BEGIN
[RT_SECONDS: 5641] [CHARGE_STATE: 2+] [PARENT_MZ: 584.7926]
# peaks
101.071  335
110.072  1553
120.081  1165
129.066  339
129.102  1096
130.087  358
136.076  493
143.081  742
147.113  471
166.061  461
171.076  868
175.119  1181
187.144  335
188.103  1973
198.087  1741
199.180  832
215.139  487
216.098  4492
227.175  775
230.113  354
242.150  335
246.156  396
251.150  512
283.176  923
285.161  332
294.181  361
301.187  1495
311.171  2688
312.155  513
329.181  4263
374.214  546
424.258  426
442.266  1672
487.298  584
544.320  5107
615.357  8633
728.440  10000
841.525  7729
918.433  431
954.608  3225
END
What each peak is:
  147.11 y1
  294.18 y2
  918.43 y7
  251.15 b2
  129.10 y1-H2O
  130.09 y1-NH3
  110.07 imm H
  120.08 imm F
Possible sequences:
1. IHFTFNDFK (prob. 90%)
Modified residues: none | Formula: C57H77N13O14 | Share of listed intensity explained: 8% | Cleavages seen: 3 of 8 | Precursor neutral mass: 1167.571 Da
Probably mixed in: NTLLIAGLQAR (2+, m/z 585.35): y1 175.12, b2 216.10, y2 246.16, b3 329.18, y3 374.21, b4 442.27, y4 487.30, y5 544.32, y6 615.36, y7 728.44, y8 841.53, y9 954.61

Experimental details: Sample: Mus musculus. Conditions of this sample: genotype: wild type; material: lung; extract: integral membrane fraction (carbonate-extracted); time: adult. The digestion used trypsin.